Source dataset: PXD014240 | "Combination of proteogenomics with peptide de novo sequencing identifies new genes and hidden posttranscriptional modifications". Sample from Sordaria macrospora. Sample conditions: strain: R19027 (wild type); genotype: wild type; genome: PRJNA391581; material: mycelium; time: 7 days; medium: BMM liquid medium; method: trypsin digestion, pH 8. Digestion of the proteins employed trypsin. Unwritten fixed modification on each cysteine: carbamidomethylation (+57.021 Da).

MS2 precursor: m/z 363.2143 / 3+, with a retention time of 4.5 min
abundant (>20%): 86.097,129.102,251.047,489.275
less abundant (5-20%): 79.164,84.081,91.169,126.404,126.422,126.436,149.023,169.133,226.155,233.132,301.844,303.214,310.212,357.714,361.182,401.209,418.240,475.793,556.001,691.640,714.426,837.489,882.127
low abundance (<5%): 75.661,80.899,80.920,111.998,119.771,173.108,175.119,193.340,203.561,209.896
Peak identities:
immonium K-NH3: 84.08
immonium L/I: 86.10
y1-H2O: 129.10
a2: 233.13
y2: 303.21
b3-CH4SO: 310.21
y6++: 357.71
y3-NH3: 401.21
y3: 418.24
y4: 489.28
y6: 714.43
Interpretation: M(ox)LIPKADRK
Certainty: almost certain
Mods: oxidation on M1 | Elemental formula: C47H86N14O13S | Explained intensity: 38% | Protein: Plectin/eS10 N-terminal domain-containing protein (SMACR_06733, A0A8S8ZTD6) | Precursor neutral mass: 1086.621 Da | Order not shown by the fragments: M1-I3, P4-K5, R8-K9